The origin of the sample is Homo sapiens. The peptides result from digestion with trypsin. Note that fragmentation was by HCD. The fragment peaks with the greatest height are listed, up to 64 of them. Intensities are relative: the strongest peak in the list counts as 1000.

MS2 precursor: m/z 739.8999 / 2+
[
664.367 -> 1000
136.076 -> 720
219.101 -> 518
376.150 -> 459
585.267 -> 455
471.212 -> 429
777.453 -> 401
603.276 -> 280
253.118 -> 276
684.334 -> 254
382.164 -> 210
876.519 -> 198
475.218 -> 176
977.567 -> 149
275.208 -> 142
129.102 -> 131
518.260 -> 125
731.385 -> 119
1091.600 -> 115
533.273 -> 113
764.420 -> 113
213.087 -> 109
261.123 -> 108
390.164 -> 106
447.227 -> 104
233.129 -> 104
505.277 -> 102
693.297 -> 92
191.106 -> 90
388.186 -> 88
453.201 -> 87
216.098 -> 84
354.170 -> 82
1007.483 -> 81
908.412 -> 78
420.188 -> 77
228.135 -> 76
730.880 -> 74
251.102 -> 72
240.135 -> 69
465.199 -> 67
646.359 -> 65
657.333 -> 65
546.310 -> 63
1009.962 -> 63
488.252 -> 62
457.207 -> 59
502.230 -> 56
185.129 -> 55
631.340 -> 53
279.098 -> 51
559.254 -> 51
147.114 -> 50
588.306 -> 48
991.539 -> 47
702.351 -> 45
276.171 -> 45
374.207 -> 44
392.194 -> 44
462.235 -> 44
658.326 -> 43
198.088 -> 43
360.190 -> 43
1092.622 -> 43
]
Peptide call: (-17.03)-QYLNTVIPYEKK (prob. 0.99)
PTMs: cyclisation to pyroglutamate on the N-terminus; Chemical formula: C70H107N15O20; Mass error: +2.4 ppm; Explained intensity: 55%; Cleavages seen: 7 of 11; Protein's organism: Homo sapiens; Precursor neutral mass: 1477.785 Da
Fragment assignments:
129.102,y1-18
136.076,immonium Y
147.114,y1
198.088,int(NT-18)
216.098,int(NT)
228.135,int(LN)
233.129,int(PY-28)
261.123,int(PY)
275.208,y2
360.190,a3
374.207,int(IPY)
388.186,b3
390.164,int(PYE)
502.230,b4
518.260,int(PYEK)
546.310,y9^2+
585.267,b5-18
603.276,b5
646.359,y5-18
658.326,b11-17^2+
664.367,y5
684.334,b6-18
702.351,b6
731.385,precursor-17^2+
777.453,y6
876.519,y7
977.567,y8
1091.600,y9